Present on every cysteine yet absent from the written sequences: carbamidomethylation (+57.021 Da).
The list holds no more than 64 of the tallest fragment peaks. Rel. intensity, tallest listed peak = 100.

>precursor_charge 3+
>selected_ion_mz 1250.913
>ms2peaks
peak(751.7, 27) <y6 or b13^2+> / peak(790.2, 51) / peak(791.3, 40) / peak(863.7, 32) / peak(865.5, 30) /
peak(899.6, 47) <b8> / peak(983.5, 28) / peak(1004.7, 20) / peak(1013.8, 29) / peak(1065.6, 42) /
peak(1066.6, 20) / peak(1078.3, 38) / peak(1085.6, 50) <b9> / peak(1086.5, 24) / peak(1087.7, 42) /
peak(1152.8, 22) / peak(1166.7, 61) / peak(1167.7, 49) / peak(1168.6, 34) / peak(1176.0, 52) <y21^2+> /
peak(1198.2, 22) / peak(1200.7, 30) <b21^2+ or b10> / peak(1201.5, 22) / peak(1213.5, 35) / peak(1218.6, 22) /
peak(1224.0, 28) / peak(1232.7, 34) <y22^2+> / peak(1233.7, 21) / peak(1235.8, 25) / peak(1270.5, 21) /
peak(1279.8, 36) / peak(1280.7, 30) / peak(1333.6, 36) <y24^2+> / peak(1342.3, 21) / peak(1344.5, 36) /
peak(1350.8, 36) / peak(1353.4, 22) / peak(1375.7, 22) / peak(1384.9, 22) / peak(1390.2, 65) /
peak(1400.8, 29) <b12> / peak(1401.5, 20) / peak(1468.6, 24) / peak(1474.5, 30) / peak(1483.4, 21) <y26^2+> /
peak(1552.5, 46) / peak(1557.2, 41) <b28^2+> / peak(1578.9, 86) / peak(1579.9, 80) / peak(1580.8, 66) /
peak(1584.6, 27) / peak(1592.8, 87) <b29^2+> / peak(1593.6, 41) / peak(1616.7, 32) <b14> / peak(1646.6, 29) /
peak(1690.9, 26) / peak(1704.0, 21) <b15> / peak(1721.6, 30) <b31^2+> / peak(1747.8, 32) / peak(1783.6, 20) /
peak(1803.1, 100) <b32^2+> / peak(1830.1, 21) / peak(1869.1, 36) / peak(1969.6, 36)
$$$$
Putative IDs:
- APEMEDILWDSLTDSYTGFPMAITAEN[Deamidated]LAEQYK 0.30

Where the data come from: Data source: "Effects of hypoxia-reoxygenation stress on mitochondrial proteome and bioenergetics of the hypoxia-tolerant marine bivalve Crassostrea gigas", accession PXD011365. Sample from Magallana gigas. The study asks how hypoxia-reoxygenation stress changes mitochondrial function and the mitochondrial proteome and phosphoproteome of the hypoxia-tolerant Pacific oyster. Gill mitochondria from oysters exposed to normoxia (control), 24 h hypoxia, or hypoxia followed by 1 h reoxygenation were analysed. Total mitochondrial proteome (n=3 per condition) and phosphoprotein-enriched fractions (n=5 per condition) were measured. The proteins were cleaved with trypsin. Fragment masses are of low resolution, good to about 0.5 m/z.